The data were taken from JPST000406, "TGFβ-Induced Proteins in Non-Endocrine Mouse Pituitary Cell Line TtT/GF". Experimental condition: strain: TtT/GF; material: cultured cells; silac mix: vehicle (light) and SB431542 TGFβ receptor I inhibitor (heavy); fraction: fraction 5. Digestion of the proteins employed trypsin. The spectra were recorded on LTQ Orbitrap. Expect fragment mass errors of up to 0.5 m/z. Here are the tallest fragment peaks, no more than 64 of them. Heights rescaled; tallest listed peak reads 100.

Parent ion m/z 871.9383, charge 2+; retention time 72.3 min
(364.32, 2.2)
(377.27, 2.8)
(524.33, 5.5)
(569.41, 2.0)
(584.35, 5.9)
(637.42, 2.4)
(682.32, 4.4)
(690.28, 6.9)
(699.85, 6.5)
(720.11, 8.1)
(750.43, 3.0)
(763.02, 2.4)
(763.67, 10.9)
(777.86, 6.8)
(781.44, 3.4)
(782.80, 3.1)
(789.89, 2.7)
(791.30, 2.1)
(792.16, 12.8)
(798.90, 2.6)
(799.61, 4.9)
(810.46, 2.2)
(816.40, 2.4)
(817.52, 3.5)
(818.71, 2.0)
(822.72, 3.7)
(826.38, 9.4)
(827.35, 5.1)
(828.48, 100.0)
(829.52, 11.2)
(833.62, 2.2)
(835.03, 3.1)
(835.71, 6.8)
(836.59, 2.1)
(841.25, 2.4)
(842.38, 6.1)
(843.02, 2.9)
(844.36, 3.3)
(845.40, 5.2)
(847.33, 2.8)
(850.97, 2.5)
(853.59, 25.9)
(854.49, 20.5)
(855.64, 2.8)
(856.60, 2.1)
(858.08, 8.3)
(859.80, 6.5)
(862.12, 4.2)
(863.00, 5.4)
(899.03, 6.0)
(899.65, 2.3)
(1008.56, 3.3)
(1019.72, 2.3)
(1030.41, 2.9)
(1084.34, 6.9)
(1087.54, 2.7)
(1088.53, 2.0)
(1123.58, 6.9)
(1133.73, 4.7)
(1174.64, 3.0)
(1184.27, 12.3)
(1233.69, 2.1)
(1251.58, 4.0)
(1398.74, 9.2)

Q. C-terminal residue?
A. K, that is, lysine.

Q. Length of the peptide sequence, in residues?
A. Residues: 15.

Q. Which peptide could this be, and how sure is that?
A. STGVFQDEELLFSHK[+6.0201]
Match confidence: 99%

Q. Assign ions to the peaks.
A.
377.27 y3
524.33 y4
637.42 y5
750.43 y6
828.48 y14^2
847.33 b8-NH3
1008.56 y8
1123.58 y9
1233.69 y10-H2O
1251.58 y10
1398.74 y11

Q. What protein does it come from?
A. WASH complex subunit 2 (Washc2, Q6PGL7), residues 832 to 846.